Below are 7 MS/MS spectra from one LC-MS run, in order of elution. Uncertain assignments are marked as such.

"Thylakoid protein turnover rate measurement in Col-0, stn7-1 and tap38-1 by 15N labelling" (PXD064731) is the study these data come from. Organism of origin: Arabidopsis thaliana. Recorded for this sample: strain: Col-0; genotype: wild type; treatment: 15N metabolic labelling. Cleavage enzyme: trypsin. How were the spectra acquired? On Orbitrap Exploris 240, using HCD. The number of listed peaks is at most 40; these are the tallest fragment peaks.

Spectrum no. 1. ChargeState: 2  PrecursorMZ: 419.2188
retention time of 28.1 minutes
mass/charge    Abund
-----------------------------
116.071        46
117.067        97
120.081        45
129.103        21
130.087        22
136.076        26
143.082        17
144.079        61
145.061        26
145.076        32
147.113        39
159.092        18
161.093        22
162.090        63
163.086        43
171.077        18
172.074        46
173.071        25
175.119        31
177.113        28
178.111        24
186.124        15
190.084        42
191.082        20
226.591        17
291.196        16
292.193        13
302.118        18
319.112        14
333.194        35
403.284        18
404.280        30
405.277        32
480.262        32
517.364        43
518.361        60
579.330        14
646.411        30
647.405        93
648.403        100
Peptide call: GSNVFWK
Estimated probability: 0.98
Lower-ranked matches: none found
PTMs: none
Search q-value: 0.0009
From protein: Photosystem I reaction center subunit N, chloroplastic (PSAN, P49107)
Taxon: Arabidopsis thaliana
Peak annotations:
117.07 → a2
120.08 → imm(F)
129.10 → y1-H2O
130.09 → y1-NH3
145.06 → b2
147.11 → y1
159.09 → imm(W)
333.19 → y2
480.26 → y3
579.33 → y4

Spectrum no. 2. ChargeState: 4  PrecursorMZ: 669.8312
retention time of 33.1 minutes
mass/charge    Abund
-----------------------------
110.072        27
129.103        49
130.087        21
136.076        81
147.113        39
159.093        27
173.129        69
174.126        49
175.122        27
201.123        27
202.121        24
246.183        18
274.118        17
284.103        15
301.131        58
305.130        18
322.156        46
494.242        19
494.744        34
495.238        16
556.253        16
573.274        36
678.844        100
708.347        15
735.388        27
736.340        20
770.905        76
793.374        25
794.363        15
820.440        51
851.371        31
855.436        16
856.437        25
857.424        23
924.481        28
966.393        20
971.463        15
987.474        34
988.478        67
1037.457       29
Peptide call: GRGGSTGYDN[Deamidated]AVALPAGGRGDEEELVK
Estimated probability: 0.85
Lower-ranked matches: GRGGSTGYDNAVALPAGGRGDEEELVK isolated at M+1 [0.05]
The extra dalton could be deamidation or an isotope peak.
PTMs: deamidation on N10
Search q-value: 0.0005
From protein: Oxygen-evolving enhancer protein 1-1, chloroplastic (PSBO1, P23321)
Taxon: Arabidopsis thaliana
Peak annotations, assuming the first:
129.10 → y1-H2O
130.09 → y1-NH3
136.08 → imm(Y)
147.11 → y1
246.18 → y2
556.25 → b7-NH3
573.27 → b7
678.84 → y13++
708.35 → a8
735.39 → y14++
736.34 → b8
770.91 → y15++
793.37 → b18-NH3++
820.44 → y16++
851.37 → b9
966.39 → b10

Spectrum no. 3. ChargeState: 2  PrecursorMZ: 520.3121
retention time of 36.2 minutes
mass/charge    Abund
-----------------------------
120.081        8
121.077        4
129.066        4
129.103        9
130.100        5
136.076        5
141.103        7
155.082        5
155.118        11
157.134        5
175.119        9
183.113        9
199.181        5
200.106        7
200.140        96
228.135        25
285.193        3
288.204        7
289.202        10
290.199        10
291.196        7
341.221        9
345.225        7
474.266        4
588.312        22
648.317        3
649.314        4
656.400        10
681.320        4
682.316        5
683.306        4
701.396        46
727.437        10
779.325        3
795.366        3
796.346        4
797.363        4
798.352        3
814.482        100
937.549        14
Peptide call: AGAIAPEILGK
Estimated probability: 0.60
Lower-ranked matches: none found
Peak annotations:
129.07 → b2
129.10 → y1-H2O
200.11 → b3
656.40 → y6
727.44 → y7

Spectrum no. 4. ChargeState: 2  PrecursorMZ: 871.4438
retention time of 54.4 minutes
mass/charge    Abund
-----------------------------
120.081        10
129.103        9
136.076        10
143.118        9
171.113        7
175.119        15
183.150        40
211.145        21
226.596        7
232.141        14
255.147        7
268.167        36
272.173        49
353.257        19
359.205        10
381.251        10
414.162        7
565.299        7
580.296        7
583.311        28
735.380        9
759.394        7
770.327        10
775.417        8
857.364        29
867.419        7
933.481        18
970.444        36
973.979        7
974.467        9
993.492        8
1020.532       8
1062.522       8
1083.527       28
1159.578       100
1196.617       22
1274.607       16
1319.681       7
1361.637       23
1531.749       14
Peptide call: ESQSLLILSSSNC[Carbamidomethyl]FR isolated at M+1
Estimated probability: 0.90
Lower-ranked matches: none found
PTMs: carbamidomethylation on C13
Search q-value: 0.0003
From protein: DNA-directed RNA polymerase subunit beta'' (rpoC2, P56764)
Taxon: Arabidopsis thaliana
Peak annotations:
120.08 → imm(F)
175.12 → y1
414.16 → b4-H2O
770.33 → y6
857.36 → y7
970.44 → y8
1083.53 → y9
1196.62 → y10

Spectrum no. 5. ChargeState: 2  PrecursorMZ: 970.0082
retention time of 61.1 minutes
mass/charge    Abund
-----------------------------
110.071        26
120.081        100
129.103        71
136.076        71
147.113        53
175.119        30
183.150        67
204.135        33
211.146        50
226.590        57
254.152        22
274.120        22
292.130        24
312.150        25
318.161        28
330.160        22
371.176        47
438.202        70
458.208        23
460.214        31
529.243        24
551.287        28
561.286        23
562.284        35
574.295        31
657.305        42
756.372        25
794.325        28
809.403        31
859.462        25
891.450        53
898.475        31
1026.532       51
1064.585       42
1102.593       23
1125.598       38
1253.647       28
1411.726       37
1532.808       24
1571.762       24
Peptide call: GVPLC[Carbamidomethyl]SAQVQFSLLSM[Oxidation]GK isolated at M+1
Estimated probability: 0.99
Lower-ranked matches: none found
PTMs: carbamidomethylation on C5 and oxidation on M16
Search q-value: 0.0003
Peak annotations:
120.08 → imm(F)
129.10 → a2
147.11 → y1
183.15 → internal PL-CO
204.14 → y2
211.15 → internal PL
254.15 → b3
371.18 → internal PLC[Carbamidomethyl]
438.20 → y4
458.21 → internal PLC[Carbamidomethyl]S
529.24 → internal PLC[Carbamidomethyl]SA
551.29 → y5
657.31 → internal PLC[Carbamidomethyl]SAQ
891.45 → y16++
898.48 → y8
1026.53 → y9
1125.60 → y10
1253.65 → y11
1411.73 → y13
1571.76 → y14

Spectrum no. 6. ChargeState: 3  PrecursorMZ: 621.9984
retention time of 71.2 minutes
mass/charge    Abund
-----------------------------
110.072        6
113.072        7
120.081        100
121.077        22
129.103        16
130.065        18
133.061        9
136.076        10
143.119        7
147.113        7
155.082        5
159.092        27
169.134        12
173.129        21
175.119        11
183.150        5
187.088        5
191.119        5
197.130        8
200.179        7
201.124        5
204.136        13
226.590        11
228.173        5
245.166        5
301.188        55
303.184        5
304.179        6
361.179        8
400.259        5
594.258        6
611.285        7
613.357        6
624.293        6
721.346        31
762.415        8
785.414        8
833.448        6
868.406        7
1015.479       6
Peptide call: TVIEGLVTESLPNGMFR isolated at M+1
Estimated probability: 0.85
Lower-ranked matches: none found
PTMs: none
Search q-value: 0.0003
Peak annotations:
120.08 → imm(F)
173.13 → a2
175.12 → y1
201.12 → b2
304.18 → y2-H2O
361.18 → y6++
613.36 → b6
624.29 → y5
721.35 → y6

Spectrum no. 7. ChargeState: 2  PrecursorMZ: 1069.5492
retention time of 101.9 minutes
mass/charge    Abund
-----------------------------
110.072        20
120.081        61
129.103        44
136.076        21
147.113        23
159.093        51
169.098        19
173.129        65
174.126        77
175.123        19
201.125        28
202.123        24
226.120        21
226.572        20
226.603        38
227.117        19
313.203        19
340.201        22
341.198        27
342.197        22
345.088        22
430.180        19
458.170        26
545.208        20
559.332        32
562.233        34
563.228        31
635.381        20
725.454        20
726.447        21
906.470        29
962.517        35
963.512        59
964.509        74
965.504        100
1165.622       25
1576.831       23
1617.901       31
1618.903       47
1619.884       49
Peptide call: C[Carbamidomethyl]SN[Ammonia-loss]LSEASSIIAHLLPAIMK
Estimated probability: 0.30
Lower-ranked matches: none found
Peak annotations:
110.07 → imm(H)
129.10 → y1-H2O
147.11 → y1
345.09 → b3
430.18 → a4
458.17 → b4
545.21 → b5
559.33 → y5